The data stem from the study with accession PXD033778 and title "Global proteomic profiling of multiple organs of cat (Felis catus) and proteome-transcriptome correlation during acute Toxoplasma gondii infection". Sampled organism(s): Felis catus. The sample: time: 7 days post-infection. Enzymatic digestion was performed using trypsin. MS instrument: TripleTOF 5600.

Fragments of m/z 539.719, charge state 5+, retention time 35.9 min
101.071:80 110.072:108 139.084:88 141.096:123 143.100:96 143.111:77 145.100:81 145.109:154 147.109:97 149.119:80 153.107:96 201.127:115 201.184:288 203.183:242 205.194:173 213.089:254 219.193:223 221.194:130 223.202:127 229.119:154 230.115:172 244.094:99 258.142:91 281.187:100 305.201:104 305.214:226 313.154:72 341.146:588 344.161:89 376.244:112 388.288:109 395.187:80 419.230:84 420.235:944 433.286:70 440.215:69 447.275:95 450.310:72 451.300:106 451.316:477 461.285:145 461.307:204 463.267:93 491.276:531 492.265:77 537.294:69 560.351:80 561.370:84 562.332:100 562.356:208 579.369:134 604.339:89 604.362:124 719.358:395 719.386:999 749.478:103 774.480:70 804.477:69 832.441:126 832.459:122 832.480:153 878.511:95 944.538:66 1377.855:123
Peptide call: [+304.2054]-DAIDLIK[+304.2054]PDQVEGIQK[+304.2054]
Conf.: near certain
Chemical formula: C99[13C]21H204N29[15N]3O36
Explained intensity: 43%
Bonds covered: 10 of 15
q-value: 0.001
Protein: Ribosome receptor lysine/proline rich domain-containing protein (KTN1, A0ABI7YP03)
Protein's organism: Felis catus
Peak labels:
m/z 101.071: Imm-Q
m/z 341.146: int PDQ
m/z 420.235: b1
m/z 440.215: int PDQV
m/z 451.316: y1
m/z 491.276: b2
m/z 562.356: y2-NH3
m/z 579.369: y2
m/z 604.362: b3
m/z 719.386: b4
m/z 749.478: y4
m/z 804.477: a5
m/z 832.480: b5
m/z 878.511: y5
m/z 1377.855: b7